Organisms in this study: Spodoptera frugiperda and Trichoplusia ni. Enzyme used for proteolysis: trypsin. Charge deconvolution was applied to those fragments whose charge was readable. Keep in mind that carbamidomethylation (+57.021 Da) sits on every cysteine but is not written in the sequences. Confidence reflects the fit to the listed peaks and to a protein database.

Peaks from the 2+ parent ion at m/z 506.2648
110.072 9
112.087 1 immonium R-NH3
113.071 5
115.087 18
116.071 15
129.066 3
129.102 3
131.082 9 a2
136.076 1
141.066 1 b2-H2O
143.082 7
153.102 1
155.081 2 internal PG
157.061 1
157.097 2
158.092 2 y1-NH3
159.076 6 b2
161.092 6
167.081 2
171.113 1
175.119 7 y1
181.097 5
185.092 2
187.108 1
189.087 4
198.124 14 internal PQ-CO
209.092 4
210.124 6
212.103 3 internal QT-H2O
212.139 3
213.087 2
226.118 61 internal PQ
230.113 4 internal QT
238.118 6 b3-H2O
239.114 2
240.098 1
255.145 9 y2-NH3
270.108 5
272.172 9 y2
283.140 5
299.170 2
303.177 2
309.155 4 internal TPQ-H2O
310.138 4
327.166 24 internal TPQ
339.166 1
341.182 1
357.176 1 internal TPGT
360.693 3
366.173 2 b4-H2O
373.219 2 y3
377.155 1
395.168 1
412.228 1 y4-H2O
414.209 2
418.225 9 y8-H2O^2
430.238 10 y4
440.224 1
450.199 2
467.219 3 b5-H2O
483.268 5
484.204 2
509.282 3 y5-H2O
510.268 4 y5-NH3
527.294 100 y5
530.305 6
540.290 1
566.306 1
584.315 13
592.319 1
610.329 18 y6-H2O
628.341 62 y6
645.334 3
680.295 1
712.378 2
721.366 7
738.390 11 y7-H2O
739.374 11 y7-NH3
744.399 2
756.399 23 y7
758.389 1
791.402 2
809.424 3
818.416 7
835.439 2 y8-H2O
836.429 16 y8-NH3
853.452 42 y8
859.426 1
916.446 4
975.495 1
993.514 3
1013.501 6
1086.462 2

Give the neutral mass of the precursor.
The m/z less the proton mass (1.00728), all multiplied by 2, is 1010.515 Da.

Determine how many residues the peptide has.
Residue count: 10.

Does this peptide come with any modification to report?
No, there is none to report.

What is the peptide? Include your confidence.
* GTPQTPGTPR, probability 99%

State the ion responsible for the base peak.
The peak at m/z 527.294 comes from y5, that is, the last 5 residues (PGTPR), charge 1+.

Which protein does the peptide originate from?
DNA replication licensing factor MCM4 (LOC118266401, A0A9R0DQ08, Spodoptera frugiperda), residues 53 to 62 (other genes whose proteins hold it: 2).

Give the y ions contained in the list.
y1, y2, y3, y4, y5, y6, y7 and y8.